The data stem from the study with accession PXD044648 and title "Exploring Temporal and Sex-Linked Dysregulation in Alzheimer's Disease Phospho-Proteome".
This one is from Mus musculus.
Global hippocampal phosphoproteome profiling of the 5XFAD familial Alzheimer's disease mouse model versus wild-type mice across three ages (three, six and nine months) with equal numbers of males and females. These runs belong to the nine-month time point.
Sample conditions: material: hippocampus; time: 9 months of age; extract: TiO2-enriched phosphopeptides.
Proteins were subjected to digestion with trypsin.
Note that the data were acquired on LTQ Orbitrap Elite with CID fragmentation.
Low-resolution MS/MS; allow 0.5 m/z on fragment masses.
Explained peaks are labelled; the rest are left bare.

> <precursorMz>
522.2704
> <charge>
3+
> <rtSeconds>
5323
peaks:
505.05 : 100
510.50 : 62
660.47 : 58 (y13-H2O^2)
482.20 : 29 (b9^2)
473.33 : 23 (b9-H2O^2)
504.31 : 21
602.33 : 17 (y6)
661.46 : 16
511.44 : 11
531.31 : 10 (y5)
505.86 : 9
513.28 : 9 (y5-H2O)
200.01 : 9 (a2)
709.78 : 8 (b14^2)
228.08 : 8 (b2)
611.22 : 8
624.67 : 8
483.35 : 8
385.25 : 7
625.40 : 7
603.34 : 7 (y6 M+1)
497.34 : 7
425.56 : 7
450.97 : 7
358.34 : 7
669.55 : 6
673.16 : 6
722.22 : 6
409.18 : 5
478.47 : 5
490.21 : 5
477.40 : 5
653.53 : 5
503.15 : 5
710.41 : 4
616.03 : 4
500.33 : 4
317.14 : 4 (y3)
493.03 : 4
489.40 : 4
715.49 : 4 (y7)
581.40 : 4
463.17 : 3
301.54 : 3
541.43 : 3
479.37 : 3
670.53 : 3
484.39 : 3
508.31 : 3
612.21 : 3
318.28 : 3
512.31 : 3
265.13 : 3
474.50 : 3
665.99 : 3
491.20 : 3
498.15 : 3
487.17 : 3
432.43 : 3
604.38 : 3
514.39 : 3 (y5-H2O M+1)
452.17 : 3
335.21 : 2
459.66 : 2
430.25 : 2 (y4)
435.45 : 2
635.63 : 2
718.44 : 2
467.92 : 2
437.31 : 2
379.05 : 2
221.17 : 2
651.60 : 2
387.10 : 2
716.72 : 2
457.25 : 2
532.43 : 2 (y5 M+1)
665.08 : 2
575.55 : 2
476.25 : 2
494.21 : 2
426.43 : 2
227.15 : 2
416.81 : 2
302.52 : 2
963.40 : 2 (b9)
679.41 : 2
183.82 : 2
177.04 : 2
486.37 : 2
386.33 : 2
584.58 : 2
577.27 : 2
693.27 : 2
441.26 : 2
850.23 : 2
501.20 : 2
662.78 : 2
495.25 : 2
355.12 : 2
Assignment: NLAS[Phospho]PEGTLATLGLK
Probability correct: 0.65
Close rivals: NLASPEGT[Phospho]LATLGLK (confidence 0.30)
Source protein: DmX-like protein 2 (Dmxl2, Q8BPN8); Location: 1853-1867; Measured neutral mass: 1563.789 Da